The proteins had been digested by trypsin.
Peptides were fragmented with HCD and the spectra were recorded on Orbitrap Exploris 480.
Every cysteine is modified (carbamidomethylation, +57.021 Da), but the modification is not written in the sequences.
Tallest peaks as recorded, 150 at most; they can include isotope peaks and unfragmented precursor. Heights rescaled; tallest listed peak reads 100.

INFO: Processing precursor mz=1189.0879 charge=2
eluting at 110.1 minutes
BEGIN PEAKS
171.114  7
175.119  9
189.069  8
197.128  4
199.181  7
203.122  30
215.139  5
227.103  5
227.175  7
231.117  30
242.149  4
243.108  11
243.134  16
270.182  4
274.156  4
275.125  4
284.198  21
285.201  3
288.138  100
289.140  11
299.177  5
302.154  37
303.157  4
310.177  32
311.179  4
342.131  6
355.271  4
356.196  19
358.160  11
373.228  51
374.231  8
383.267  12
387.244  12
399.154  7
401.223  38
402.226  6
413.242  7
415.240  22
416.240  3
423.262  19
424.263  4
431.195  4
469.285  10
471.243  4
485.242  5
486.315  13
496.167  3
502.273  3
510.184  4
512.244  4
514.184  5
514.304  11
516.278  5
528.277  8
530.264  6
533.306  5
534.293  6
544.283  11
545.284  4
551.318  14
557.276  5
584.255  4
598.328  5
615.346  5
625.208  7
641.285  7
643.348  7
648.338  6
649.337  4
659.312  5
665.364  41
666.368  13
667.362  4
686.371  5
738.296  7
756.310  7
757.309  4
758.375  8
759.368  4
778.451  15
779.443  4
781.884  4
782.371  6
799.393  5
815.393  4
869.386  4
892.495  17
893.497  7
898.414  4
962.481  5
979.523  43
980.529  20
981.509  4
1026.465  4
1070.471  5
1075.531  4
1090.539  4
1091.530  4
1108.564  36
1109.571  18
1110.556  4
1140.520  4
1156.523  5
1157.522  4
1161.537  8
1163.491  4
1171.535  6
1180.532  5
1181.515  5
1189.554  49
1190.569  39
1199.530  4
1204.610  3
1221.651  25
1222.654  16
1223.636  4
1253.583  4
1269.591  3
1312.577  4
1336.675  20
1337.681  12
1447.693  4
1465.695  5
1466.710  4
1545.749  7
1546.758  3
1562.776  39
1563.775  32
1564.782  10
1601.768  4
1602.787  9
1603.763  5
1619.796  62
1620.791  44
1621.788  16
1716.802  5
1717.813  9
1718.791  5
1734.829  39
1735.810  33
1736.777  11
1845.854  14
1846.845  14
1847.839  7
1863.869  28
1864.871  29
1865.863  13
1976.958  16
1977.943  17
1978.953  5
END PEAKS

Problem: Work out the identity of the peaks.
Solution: 310.18 is y2 +YK | 423.26 is y3 +L | 551.32 is y4 +Q | 665.36 is y5 +N | 778.45 is y6 +I | 892.50 is y7 +N | 979.52 is y8 +S | 1108.56 is y9 +E | 1221.65 is y10 +L | 1336.68 is y11 +N(deam) | 1562.78 is y13 +PE | 781.88 is y13(2+) | 1619.80 is y14 +G | 1734.83 is y15 +D | 1863.87 is y16 +E | 1976.96 is y17 +L | 231.12 is b2 +VM | 288.14 is b3 +G | 401.22 is b4 +L | 514.30 is b5 +L | 643.35 is b6 +E | 758.38 is b7 +D | 815.39 is b8 +G | 1156.52 is b11 +PEN(deam) | 1269.59 is b12 +L | 533.31 is y4-18 | 534.29 is y4-17 | 648.34 is y5-17 | 1204.61 is y10-17 | 1447.69 is y12-18 | 1545.75 is y13-17 | 1601.77 is y14-18 | 1602.79 is y14-17 | 1716.80 is y15-18 | 1717.81 is y15-17 | 1845.85 is y16-18 | 203.12 is a2 | 373.23 is a4 | 486.32 is a5 | 171.11 is int GL | 189.07 is int MG | 199.18 is int LL-28 | 215.14 is int LE-28 | 227.10 is int PE | 227.18 is int LL | 242.15 is int QL | 243.11 is int NQ | 243.13 is int LE | 284.20 is int GLL | 302.15 is int MGL | 342.13 is int PEN(deam) | 356.20 is int INQ | 358.16 is int LED | 399.15 is int EDGP | 413.24 is int GLLE | 415.24 is int MGLL | 471.24 is int LLED | 584.26 is int PEN(deam)LE | 285.20 is int GLL iso1 | 289.14 is b3 iso1 | 303.16 is int MGL iso1 | 311.18 is y2 iso1 | 374.23 is a4 iso1 | 402.23 is b4 iso1 | 416.24 is int MGLL iso1 | 424.26 is y3 iso1 | 649.34 is y5-17 iso1 | 666.37 is y5 iso1 | 893.50 is y7 iso1 | 980.53 is y8 iso1 | 1109.57 is y9 iso1 | 1157.52 is b11 iso1 | 1222.65 is y10 iso1 | 1337.68 is y11 iso1 | 1546.76 is y13-17 iso1 | 1563.78 is y13 iso1 | 1564.78 is y13 iso2 | 1620.79 is y14 iso1 | 1621.79 is y14 iso2 | 1846.85 is y16-18 iso1 | 1847.84 is y16-18 iso2 | 1864.87 is y16 iso1 | 1865.86 is y16 iso2

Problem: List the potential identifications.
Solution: {"VMGLLEDGPEN(deam)LESNINQLYK": 0.99}